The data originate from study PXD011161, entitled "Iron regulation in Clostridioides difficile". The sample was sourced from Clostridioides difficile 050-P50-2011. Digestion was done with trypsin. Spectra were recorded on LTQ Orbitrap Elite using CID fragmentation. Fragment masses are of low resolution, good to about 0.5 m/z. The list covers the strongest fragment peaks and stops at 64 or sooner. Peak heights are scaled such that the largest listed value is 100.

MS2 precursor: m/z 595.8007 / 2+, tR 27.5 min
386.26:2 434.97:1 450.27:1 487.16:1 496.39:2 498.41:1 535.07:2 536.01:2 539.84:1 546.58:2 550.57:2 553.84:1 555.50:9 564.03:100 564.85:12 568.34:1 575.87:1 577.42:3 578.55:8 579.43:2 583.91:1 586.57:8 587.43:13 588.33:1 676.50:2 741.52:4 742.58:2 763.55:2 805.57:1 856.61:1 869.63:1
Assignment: NRDLIEGAM[+15.9949]R
Confidence in the match: probable
Other candidates: -
Cleavages seen: 2 of 9 | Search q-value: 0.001
Identified fragments: b3 = 386.26, b6 = 741.52, b6 isotope = 742.58